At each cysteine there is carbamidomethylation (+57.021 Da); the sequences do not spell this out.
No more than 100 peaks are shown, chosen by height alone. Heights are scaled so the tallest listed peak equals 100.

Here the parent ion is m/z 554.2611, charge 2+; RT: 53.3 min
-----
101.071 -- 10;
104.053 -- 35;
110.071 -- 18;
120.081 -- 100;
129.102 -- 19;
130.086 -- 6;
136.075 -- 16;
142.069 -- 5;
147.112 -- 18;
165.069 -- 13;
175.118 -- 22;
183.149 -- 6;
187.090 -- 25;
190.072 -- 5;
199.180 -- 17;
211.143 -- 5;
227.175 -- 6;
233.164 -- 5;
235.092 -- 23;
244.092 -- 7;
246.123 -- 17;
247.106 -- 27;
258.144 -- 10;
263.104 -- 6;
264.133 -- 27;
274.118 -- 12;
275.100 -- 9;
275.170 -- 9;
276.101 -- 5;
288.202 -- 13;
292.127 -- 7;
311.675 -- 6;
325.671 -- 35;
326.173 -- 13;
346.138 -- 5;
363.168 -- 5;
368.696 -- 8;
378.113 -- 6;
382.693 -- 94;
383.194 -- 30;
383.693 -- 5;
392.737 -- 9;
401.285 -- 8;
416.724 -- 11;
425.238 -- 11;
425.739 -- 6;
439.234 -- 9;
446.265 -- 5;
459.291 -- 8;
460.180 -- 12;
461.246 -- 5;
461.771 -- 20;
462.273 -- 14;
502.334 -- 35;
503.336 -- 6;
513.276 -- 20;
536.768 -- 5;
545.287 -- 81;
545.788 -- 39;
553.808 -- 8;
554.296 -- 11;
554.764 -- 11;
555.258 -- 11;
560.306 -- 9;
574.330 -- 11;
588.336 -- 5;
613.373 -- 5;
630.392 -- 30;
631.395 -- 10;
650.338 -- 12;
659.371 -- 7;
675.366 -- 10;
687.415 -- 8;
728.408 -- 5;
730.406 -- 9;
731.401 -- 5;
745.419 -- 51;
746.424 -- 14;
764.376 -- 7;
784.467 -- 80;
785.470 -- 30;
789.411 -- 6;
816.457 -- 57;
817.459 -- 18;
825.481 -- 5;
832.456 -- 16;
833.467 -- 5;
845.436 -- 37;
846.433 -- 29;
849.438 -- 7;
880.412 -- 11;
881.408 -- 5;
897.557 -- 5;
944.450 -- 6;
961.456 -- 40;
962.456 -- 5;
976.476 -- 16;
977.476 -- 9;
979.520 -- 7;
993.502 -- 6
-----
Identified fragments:
- 104.05: immonium M
- 129.10: y1-H2O
- 130.09: y1-NH3
- 147.11: y1
- 235.09: a2
- 258.14: y2-H2O
- 378.11: b3
- 446.27: y4
- 560.31: y5
- 659.37: y6
- 730.41: y7
- 845.44: y8
- 846.43: y8 13C
- 976.48: y9
- 977.48: y9 13C
Ranking:
  MMDAVNGLEK	highly likely, 90%
Modifications: none
Elemental formula: C45H78N12O16S2
Precursor mass error: -2.1 ppm
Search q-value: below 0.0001
Protein match: Cysteine--tRNA ligase (cysS, A0A6N2X1I6)
Measured neutral mass: 1106.508 Da
Residues whose order the peaks leave open: G7-E9
Likely co-fragmented peptide: RGAIDHNIPLITNAR (3+), giving y1 175.12, y4 461.25, b5 513.28, y5 574.33, b6 650.34, y6 687.42, b7 764.38, y7 784.47, y8 897.56

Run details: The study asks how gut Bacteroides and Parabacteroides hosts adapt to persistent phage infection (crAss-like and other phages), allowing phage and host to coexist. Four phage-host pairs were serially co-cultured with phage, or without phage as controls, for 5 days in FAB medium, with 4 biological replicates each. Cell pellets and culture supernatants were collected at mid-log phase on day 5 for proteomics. Proteolysis was carried out with trypsin. Tandem mass spectra were obtained on Orbitrap Exploris 480 by means of HCD fragmentation.